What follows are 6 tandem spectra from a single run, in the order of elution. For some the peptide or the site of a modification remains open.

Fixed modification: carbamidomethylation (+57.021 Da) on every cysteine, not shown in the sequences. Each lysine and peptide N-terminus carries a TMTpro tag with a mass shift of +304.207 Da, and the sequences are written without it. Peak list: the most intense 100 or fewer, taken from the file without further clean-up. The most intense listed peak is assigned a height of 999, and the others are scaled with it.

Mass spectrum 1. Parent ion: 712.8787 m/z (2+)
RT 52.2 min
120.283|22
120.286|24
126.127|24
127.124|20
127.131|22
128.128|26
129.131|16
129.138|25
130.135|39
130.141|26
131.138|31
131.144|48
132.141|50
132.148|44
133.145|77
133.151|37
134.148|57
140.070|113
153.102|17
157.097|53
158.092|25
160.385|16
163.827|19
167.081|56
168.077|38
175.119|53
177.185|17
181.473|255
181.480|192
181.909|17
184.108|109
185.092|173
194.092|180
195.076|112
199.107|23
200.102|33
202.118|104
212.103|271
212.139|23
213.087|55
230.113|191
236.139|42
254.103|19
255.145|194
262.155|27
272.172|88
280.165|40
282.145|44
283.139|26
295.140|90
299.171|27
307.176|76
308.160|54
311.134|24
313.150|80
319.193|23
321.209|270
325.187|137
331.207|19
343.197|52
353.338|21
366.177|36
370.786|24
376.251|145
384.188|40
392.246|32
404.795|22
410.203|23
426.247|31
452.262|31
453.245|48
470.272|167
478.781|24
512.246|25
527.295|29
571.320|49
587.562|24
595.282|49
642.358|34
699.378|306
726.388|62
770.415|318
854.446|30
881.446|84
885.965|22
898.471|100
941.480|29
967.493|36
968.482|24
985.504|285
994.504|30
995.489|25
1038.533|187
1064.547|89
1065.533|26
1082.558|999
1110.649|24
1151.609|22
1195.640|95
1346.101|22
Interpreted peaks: none made
ID: unknown
Measured neutral mass: 1423.743 Da

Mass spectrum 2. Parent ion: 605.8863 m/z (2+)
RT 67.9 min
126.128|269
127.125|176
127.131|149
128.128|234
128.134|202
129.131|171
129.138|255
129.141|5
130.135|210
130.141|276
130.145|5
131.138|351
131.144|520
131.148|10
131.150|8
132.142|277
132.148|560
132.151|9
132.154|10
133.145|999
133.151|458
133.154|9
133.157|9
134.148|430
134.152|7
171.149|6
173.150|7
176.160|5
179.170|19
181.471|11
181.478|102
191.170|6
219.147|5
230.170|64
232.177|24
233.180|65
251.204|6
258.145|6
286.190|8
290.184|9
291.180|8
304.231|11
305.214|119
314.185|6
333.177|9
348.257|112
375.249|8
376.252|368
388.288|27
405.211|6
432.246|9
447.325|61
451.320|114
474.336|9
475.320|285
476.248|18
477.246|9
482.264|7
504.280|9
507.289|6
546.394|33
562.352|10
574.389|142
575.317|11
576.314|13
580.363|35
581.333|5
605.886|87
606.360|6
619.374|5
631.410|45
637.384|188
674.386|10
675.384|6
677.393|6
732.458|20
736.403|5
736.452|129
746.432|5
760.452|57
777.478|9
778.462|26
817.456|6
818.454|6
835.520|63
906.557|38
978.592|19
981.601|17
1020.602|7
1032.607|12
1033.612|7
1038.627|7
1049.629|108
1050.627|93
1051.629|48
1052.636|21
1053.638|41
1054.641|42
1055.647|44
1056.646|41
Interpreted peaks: none made
ID: no confident match
Measured neutral mass: 1209.758 Da

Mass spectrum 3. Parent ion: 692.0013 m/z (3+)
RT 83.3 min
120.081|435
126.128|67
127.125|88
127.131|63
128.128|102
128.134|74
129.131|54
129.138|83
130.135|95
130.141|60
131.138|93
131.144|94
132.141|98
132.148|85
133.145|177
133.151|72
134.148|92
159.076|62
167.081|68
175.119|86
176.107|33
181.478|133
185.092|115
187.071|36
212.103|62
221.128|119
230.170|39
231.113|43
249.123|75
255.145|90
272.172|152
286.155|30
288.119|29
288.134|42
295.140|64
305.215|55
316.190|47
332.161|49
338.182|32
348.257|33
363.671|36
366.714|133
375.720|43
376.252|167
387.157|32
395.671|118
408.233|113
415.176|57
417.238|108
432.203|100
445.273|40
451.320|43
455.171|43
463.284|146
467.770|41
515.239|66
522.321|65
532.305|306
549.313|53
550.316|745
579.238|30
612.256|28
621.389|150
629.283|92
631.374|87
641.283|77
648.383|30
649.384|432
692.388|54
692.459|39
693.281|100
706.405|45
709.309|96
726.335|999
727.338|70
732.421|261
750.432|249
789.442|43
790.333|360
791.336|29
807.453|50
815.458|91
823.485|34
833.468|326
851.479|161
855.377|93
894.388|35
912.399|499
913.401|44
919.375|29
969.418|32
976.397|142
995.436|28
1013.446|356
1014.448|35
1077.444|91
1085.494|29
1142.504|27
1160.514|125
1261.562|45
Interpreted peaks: none made
ID: no peptide assigned
Measured neutral mass: 2072.982 Da
Part of the spectrum fits: ASSVTTFTGEPNM(ox)CPR, 3+, precursor 692.33. Ions: y1 175.119, y2 272.172, y3 432.203, b2 463.284, b3 550.316, y4 579.238, b4 649.384, y5 693.281, b5 750.432, y6 790.333, b6 851.479, y7 919.375, y8 976.397, y9 1077.444

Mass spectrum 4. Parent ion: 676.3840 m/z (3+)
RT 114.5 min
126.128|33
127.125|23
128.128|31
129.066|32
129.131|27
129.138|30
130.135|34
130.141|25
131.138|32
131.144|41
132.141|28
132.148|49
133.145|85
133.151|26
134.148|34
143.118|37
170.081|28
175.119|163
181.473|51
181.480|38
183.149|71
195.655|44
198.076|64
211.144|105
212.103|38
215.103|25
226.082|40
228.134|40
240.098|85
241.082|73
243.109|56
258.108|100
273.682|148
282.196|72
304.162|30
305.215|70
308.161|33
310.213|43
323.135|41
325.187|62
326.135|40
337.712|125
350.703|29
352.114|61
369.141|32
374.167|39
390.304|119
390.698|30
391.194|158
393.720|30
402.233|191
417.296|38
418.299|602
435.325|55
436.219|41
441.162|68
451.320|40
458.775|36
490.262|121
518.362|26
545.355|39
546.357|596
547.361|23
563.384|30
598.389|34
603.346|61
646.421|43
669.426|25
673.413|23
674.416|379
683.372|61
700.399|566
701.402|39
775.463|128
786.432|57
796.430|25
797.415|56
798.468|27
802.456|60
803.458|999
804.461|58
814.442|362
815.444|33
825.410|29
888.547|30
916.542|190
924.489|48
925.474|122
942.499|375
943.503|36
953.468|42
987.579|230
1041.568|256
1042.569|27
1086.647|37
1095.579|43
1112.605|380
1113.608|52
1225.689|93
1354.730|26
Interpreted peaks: none made
ID: no confident match
Measured neutral mass: 2026.130 Da

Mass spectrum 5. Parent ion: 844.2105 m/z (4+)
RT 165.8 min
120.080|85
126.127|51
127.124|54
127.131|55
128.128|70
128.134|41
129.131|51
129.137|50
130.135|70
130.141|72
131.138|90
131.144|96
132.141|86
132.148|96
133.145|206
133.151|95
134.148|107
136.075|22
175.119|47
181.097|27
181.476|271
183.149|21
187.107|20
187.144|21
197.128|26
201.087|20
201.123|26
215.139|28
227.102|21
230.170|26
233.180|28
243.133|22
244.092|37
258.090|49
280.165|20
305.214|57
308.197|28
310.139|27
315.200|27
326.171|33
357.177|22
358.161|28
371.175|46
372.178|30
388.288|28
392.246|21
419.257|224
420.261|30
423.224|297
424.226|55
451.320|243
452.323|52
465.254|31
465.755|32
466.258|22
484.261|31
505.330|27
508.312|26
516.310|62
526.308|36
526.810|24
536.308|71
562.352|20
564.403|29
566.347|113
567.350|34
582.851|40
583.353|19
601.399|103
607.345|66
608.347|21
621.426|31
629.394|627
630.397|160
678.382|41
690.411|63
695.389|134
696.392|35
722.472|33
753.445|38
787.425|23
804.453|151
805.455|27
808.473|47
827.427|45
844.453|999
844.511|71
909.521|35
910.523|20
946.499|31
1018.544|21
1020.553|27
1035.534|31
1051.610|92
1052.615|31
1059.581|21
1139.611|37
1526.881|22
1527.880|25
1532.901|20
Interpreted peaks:
y1: 451.320
y2: 566.347
y3: 695.389
y4: 808.473
y5: 909.521
y7: 1139.611
b1: 419.257
b2: 516.310
b3: 629.394
b7: 1051.610
y6-18: 1020.553
a3: 601.399
PLP internal: 308.197
PLD internal: 326.171
LED internal: 358.161
PPLD internal: 423.224
PPLDL internal: 536.308
PPLDLA internal: 607.345
whole tag: 305.214
reporter ion: 126.127
reporter ion: 127.124
reporter ion: 127.131
reporter ion: 128.128
reporter ion: 128.134
reporter ion: 129.131
reporter ion: 129.137
reporter ion: 130.135
reporter ion: 130.141
reporter ion: 131.138
reporter ion: 131.144
reporter ion: 132.141
reporter ion: 132.148
reporter ion: 133.145
reporter ion: 133.151
reporter ion: 134.148
b1 iso1: 420.261
PPLD internal iso1: 424.226
y1 iso1: 452.323
y2 iso1: 567.350
PPLDLA internal iso1: 608.347
b3 iso1: 630.397
y3 iso1: 696.392
y5 iso1: 910.523
b7 iso1: 1052.615
ID: NPLPPLDLAALEDVSANSLTETLEDK
Conf.: probable, 90%
Bond coverage: 10 of 25; Measured neutral mass: 3372.813 Da

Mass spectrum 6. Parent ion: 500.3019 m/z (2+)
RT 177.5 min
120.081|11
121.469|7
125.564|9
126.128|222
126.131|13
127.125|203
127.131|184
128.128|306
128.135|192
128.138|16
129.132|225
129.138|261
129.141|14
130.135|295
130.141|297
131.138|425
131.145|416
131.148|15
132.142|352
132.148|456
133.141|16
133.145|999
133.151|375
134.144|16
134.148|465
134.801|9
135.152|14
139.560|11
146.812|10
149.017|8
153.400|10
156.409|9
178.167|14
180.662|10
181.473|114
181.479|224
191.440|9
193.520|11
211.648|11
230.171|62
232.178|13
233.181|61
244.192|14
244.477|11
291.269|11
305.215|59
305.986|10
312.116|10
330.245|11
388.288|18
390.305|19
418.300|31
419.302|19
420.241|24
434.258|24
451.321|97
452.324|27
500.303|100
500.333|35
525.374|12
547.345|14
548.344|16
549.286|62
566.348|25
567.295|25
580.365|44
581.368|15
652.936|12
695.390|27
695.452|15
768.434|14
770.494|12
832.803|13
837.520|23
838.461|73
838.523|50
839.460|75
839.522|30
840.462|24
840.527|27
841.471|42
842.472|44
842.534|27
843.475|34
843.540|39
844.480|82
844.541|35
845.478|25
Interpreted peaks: none made
ID: no reliable match
Measured neutral mass: 998.589 Da

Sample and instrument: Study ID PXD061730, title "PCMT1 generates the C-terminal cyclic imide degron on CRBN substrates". Species in the dataset: Homo sapiens and Mus musculus. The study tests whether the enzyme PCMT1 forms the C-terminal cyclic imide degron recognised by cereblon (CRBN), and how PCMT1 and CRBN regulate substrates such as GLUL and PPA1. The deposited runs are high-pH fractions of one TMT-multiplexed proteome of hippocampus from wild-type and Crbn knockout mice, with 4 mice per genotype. Conditions of this sample: run type: fraction series; material: hippocampus; tmt channels: wild type and Crbn knockout mice (4 each); fraction: 7. Digestion protease: trypsin. MS instrument: Orbitrap Eclipse | fragmentation: HCD.